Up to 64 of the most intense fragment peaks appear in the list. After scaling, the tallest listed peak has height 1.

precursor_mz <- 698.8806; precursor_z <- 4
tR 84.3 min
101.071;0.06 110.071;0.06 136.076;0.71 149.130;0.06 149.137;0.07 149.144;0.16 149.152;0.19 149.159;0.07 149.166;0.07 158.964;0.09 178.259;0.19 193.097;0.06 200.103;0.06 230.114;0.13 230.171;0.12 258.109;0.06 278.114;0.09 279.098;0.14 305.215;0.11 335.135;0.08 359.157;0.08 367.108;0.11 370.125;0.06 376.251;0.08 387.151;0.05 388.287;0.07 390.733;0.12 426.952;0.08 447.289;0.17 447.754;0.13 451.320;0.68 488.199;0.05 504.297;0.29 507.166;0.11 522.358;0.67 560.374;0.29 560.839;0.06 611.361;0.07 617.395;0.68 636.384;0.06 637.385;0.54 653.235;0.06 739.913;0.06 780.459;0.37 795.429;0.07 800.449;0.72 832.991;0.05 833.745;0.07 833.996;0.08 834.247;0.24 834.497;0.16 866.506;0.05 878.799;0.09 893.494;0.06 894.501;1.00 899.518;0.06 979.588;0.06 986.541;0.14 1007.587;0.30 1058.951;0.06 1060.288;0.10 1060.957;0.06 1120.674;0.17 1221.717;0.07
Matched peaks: 451.32 y1 +K[TMTpro] | 522.36 y2 +A | 637.39 y3 +D | 800.45 y4 +Y | 899.52 y5 +V | 986.54 y6 +S | 376.25 b1 +[TMTpro]-A | 447.29 b2 +A | 560.37 b3 +L | 617.40 b4 +G | 780.46 b5 +Y | 894.50 b6 +N | 1007.59 b7 +I | 1120.67 b8 +L | 1221.72 b9 +T | 866.51 a6 | 979.59 a7 | 200.10 internal-AQ | 230.11 internal-TQ | 258.11 internal-QE | 278.11 internal-YN | 279.10 internal-YD | 335.14 internal-GYN | 359.16 internal-TQE | 387.15 internal-QEE | 488.20 internal-TQEE | 101.07 imm Q | 136.08 imm Y | 305.22 intact tag
Call: [TMTpro]-AALGYNILTQEEAQSVYDAK[TMTpro] (confidence 99%)
PTMs: a TMTpro tag on the N-terminus and a TMTpro tag on K20
Chemical formula: C112[13C]14H200N26[15N]4O40
Error: +1.6 ppm
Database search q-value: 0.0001
Protein match: Complement component C8 alpha chain (C8a, Q8K182)

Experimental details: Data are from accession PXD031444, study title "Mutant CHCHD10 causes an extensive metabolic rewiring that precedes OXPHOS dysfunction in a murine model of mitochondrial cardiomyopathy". The sample comes from Mus musculus. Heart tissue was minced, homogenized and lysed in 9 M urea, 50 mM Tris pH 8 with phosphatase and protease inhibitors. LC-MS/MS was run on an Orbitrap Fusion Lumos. Recorded for this sample: material: heart. The digesting enzyme was trypsin. Spectra from Orbitrap Fusion Lumos, fragmentation method HCD.